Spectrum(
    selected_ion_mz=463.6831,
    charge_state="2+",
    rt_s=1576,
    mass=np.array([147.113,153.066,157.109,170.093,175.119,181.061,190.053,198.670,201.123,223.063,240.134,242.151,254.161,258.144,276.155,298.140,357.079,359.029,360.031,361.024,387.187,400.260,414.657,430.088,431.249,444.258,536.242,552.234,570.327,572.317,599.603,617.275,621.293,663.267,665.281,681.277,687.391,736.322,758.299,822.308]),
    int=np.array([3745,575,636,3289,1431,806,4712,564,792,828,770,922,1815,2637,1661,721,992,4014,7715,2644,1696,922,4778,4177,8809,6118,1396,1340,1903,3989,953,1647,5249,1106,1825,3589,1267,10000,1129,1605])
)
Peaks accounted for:
* 147.113 = y1
* 276.155 = y2
* 552.234 = y4
* 681.277 = y5
* 258.144 = y2-H2O
* 387.187 = y3-H2O
* 617.275 = y5-CH4SO
* 663.267 = y5-H2O
Putative peptide: NMEM[Oxidation]EEK, confident
PTMs: oxidation on M4; Molecular formula: C35H59N9O16S2; Calculated mass: 925.3521 Da; Explained intensity: 17%; Backbone bonds with an ion: 4 of 6; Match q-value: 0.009; Stretches of unproven order: N1-M2, M4-E5

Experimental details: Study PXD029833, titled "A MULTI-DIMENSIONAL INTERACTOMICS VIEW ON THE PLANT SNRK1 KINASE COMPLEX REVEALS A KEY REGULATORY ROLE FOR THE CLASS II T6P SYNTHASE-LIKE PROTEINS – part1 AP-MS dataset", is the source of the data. The sample comes from Arabidopsis thaliana. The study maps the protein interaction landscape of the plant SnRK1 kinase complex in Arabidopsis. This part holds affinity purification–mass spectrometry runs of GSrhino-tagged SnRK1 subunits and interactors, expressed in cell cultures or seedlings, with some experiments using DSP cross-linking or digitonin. Proteolysis was carried out with trypsin.